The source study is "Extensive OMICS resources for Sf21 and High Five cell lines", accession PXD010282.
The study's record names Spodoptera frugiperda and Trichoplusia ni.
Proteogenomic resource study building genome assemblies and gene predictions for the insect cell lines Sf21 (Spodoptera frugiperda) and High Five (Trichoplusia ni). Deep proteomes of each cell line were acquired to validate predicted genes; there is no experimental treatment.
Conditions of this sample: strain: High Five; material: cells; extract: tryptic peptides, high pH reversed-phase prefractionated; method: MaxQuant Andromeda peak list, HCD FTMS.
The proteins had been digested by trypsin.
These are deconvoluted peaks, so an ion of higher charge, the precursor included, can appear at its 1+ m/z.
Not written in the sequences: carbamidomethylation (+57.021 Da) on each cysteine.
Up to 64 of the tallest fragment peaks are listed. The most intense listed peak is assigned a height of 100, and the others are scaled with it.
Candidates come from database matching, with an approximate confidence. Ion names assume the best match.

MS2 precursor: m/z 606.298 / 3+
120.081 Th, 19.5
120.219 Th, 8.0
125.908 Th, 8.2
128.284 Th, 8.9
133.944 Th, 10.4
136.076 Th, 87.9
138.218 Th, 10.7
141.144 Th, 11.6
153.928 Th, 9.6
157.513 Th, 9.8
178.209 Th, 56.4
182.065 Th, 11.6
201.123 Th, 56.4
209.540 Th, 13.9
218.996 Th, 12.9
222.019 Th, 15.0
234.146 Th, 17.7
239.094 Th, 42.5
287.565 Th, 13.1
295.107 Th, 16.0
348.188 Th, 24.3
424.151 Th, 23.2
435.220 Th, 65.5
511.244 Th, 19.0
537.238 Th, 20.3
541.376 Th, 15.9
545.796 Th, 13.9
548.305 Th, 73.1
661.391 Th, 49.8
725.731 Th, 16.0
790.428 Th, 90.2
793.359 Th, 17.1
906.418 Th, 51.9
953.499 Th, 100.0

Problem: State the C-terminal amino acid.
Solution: Lysine, symbol K.

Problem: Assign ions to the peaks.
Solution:
mz,ion
234.146,y2 +SK
348.188,y3 +N
435.220,y4 +S
548.305,y5 +L
661.391,y6 +I
790.428,y7 +E
953.499,y8 +Y
295.107,b2 +FM[+15.9949]
424.151,b3 +E
537.238,b4 +I
793.359,b6 +QQ
201.123,internal-LS
120.081,imm. F
136.076,imm. Y

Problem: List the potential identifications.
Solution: FM[+15.9949]EIQQAYEILSNSK (very high)

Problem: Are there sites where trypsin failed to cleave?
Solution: No, none.